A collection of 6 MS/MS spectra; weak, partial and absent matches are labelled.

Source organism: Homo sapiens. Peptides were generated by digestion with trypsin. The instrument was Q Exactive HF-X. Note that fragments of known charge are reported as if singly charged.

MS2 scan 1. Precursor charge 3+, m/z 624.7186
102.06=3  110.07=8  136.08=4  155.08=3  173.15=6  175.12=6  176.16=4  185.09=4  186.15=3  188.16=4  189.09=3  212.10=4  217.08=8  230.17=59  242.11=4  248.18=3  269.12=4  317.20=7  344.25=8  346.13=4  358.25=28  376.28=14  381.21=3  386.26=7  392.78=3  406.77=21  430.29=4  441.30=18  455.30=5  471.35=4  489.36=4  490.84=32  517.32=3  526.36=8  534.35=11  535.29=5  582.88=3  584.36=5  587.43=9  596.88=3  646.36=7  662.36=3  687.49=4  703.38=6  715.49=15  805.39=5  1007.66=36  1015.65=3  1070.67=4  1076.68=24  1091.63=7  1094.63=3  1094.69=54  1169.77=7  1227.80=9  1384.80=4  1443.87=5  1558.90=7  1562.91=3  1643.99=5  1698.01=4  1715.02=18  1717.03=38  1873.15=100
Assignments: y1 (376.28), y2 (489.36), y6 (1169.77), b1 (317.20), b2 (430.29), b3 (517.32), b4 (646.36), b5 (703.38), y2-H2O (471.35), imm. E (102.06), tag ion (230.17)
Peptide: [TMT6plex]-SLSEGPPK[TMT6plex]ELK[TMT6plex]
ID confidence: strong, 90%
Molecular formula: C76[13C]12H149N16[15N]3O24; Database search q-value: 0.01

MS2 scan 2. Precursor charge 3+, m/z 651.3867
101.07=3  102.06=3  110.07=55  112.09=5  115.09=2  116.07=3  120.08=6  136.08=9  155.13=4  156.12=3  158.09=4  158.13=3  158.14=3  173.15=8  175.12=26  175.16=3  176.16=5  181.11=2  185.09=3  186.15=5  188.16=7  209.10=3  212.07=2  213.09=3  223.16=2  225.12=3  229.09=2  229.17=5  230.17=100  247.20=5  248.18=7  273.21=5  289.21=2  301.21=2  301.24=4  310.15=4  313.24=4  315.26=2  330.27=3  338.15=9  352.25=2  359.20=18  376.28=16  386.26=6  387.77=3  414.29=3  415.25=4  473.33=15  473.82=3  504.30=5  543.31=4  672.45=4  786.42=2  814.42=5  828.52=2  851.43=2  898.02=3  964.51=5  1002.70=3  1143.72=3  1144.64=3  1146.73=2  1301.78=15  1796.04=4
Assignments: no assignments
Peptide: no confident match

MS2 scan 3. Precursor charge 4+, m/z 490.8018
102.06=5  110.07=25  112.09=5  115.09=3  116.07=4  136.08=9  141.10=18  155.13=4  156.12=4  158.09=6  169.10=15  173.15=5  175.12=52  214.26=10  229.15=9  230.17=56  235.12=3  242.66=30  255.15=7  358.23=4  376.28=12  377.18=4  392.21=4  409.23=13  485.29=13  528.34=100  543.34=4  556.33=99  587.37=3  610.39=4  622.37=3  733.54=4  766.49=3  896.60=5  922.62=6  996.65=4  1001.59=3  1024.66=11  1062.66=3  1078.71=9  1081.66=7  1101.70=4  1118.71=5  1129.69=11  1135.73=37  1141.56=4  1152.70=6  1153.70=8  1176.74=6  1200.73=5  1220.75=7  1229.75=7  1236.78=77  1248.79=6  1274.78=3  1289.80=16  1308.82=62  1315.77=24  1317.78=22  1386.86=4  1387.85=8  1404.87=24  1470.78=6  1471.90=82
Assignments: no assignments
Peptide: no confident match

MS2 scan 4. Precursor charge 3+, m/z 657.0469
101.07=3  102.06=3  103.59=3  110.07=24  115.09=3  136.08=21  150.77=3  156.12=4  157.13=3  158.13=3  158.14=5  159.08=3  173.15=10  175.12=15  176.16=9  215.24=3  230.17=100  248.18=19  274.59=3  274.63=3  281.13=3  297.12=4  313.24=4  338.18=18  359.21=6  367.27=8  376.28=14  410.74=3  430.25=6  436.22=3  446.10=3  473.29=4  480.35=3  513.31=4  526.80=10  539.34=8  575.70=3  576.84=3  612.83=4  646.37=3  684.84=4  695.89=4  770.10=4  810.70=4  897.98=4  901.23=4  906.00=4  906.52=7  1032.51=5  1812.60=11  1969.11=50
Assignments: no assignments
Peptide: no reliable match

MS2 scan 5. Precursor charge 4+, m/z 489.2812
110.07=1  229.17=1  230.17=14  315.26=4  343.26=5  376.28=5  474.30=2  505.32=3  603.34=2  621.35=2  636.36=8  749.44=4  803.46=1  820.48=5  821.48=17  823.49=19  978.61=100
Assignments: no assignments
Peptide: unidentified

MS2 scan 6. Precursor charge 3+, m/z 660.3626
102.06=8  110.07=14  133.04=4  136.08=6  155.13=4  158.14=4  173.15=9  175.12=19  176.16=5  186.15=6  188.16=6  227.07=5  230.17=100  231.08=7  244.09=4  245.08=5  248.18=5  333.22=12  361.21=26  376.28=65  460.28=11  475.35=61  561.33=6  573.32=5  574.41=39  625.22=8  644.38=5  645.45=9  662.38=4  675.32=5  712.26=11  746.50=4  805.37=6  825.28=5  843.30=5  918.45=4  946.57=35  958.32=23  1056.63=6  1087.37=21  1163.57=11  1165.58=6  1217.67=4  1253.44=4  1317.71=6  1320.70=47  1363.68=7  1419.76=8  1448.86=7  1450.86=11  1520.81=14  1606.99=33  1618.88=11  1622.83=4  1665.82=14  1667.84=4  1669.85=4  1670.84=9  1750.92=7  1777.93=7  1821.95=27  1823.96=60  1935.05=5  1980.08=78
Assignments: y1 (376.28), y4 (1056.63), y6 (1317.71), y9 (1618.88), b1 (361.21), b2 (460.28), b3 (561.33), b4 (662.38), a1 (333.22), imm. C(cam) (133.04), imm. Y (136.08), tag ion (230.17)
Peptide: [TMT6plex]-MVTTTC[Carbamidomethyl]YC[Carbamidomethyl]K[TMT6plex]K[TMT6plex]
ID confidence: very strong, 99%
Molecular formula: C77[13C]12H150N17[15N]3O23S3; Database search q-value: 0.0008